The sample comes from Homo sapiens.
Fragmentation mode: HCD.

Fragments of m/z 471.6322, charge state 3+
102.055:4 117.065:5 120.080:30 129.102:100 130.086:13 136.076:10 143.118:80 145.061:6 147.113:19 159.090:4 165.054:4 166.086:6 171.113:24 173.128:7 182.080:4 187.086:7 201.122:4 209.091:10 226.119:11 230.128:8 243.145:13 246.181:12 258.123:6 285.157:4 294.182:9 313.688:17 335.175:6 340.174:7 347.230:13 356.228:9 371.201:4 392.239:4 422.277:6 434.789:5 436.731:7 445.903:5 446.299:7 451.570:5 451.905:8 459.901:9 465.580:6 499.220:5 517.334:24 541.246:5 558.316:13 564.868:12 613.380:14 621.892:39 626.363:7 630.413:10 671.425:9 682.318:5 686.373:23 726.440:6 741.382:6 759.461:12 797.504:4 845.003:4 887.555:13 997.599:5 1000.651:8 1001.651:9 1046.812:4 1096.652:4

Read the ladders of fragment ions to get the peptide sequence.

The precursor has m/z 471.6322 and charge 3+, which gives a neutral mass of 1411.875 Da.

Reading from the C-terminal end, the y series starts at water plus a proton (19.018):
y1 147.113: +128.095 = K
y2 246.181: +99.068 = V
y3 347.230: +101.049 = T
y4 446.299: +99.069 = V
y5 517.334: +71.035 = A
y6 630.413: +113.079 = L/I
y7 759.461: +129.048 = E
y8 887.555: +128.094 = K
Last y ion to whole peptide (MH+): 525.33 = a gap, left open

b series, N-terminal residue first, counted from a proton (1.007):
b2 171.113: +170.106 = possibly A + V, or G + L/I
b3 285.157: +114.044 = N

Given the precursor mass, the b ion at 285.157 and the y ion at 887.555 break bonds that are 241.18 apart: possibly K + L/I

These singly charged ions give only part of the sequence: [170.106 Da]N[241.18 Da]KELAVTVK. I and L are not distinguished.

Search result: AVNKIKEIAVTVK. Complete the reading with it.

AV accounts for the 170.106 gap (calc. 170.106).
KI accounts for the 241.18 gap (calc. 241.179).
The peptide's calculated mass is 1411.876 Da.

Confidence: firm, 99%
Annotation:
mz,ion
129.10,y1-18
143.12,a2
621.89,y11^2+
171.11,b2
517.33,y5
147.11,y1
613.38,y11-17^2+
887.56,y8
130.09,y1-17
243.15,int NK
347.23,y3
564.87,y10^2+
759.46,y7
246.18,y2
630.41,y6
671.43,y12^2+
356.23,int NKI
446.30,y4
173.13,int VT-28
285.16,b3
392.24,b7^2+
201.12,int VT
102.06,Imm-E